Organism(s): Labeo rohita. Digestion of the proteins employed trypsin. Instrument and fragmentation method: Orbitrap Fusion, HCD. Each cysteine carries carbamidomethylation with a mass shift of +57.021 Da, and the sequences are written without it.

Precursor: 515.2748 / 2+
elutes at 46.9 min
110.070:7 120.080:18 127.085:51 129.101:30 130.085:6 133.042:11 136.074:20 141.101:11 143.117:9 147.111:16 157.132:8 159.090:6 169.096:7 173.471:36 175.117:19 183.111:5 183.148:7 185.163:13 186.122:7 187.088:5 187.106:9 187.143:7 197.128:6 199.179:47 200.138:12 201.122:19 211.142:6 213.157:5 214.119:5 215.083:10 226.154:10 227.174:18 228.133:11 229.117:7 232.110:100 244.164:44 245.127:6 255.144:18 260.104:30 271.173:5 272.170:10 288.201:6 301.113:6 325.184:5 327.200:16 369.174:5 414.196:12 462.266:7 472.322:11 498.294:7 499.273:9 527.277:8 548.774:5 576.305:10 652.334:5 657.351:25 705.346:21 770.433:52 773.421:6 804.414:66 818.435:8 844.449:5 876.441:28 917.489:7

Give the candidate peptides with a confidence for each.
CVLGNELPK
Confidence: very strong, 99%
Close rivals: n/a

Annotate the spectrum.
- y1-H2O, 129.101
- y1-NH3, 130.085
- a1, 133.042
- y1, 147.111
- y2-H2O, 226.154
- a2, 232.110
- y2, 244.164
- b2, 260.104
- int GNE, 301.113
- int LGNE, 414.196
- y6, 657.351
- y7, 770.433

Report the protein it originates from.
Proteasome subunit beta type-9 (H4Q32_031140, A0ABQ8KYZ3), residues 409 to 417.